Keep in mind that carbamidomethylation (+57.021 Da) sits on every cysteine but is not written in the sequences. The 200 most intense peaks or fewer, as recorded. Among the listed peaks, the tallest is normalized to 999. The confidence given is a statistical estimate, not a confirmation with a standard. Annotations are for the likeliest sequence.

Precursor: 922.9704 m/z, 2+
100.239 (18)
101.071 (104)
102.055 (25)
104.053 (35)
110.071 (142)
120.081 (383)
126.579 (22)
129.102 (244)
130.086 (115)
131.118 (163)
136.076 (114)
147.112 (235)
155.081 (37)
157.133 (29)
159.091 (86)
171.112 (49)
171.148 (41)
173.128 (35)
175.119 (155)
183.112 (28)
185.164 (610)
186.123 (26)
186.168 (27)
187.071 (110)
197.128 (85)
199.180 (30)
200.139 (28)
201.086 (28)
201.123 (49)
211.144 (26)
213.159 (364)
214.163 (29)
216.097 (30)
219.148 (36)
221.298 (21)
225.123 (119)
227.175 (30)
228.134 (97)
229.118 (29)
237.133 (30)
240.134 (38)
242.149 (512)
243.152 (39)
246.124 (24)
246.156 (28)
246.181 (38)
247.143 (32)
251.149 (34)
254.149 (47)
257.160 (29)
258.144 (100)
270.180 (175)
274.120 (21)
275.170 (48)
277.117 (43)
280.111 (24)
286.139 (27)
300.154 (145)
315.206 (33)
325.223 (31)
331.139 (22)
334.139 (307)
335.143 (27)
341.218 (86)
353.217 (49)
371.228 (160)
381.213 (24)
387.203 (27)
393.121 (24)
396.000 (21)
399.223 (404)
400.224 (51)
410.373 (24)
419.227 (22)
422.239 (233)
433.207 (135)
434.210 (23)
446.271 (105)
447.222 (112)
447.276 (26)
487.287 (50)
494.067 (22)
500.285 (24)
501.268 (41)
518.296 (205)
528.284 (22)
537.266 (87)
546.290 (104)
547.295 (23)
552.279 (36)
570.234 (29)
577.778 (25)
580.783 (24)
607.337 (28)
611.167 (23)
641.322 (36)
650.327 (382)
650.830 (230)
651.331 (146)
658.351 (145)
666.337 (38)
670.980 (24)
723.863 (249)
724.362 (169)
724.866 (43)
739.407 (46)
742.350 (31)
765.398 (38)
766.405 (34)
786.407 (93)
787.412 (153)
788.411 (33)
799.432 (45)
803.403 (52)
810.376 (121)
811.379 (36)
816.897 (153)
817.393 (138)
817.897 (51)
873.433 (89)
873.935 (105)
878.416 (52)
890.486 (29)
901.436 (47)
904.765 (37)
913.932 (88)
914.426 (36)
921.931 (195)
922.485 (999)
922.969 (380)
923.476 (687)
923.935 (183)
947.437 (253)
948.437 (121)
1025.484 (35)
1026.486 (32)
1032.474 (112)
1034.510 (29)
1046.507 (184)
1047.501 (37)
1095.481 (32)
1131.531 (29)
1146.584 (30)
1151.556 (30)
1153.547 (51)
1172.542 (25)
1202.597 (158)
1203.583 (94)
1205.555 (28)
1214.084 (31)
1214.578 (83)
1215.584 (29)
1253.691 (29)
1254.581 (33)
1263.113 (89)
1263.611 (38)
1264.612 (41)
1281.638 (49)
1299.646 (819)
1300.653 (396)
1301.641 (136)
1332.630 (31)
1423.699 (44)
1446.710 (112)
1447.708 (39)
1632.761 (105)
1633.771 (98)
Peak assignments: 147.112: y1; 275.170: y2; 422.239: y3; 537.266: y4; 810.376: y6; 947.437: y7; 1046.507: y8; 1202.597: y10; 1299.646: y11; 650.327: y11(2+); 1446.710: y12; 723.863: y12(2+); 816.897: y14(2+); 873.433: y15(2+); 213.159: b2; 270.180: b3; 399.223: b4; 546.290: b5; 799.432: b8; 1423.699: b13; 129.102: y1-H2O; 130.086: y1-NH3; 257.160: y2-H2O; 258.144: y2-NH3; 1281.638: y11-H2O; 641.322: y11-H2O(2+); 381.213: b4-H2O; 528.284: b5-H2O; 185.164: a2; 371.228: a4; 518.296: a5; 922.969: p(2+); 155.081: internal-PG; 171.112: internal-IG; 187.071: internal-GE; 201.123: internal-LD-CO; 229.118: internal-LD; 237.133: internal-VH; 246.124: internal-CL-CO; 254.149: internal-PGV; 274.120: internal-CL; 277.117: internal-EF; 300.154: internal-IGE; 334.139: internal-GEF; 353.217: internal-PGVV; 447.222: internal-IGEF; 101.071: Q immonium; 102.055: E immonium; 110.071: H immonium; 120.081: F immonium; 186.168: a2 iso1; 214.163: b2 iso1; 335.143: internal-GEF iso1; 400.224: b4 iso1; 547.295: b5 iso1; 650.830: y11(2+) iso1; 651.331: y11(2+) iso2; 724.362: y12(2+) iso1; 724.866: y12(2+) iso2; 811.379: y6 iso1; 817.393: y14(2+) iso1; 817.897: y14(2+) iso2; 873.935: y15(2+) iso1; 923.476: p(2+) iso1; 948.437: y7 iso1; 1047.501: y8 iso1; 1300.653: y11 iso1; 1447.708: y12 iso1
Proposed sequence: VIGEFPGVVHCLDFQK [very high, 99%]
PTMs: only the fixed ones | Theoretical neutral mass: 1843.9291 Da | Precursor error: -1.5 ppm | Intensity explained: 61% | From protein: Nebulin (NEB, P20929) | Measured neutral mass: 1843.926 Da | Order taken from the database: G7-V8, C11-L12

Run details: The sample was prepared from Homo sapiens. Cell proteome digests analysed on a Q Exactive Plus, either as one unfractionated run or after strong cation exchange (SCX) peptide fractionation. The sample: method: strong cation exchange fractionation; extract: strong cation exchange peptide fraction; fraction: SCX fraction X. Proteins were proteolysed with trypsin. The spectra were recorded with HCD fragmentation.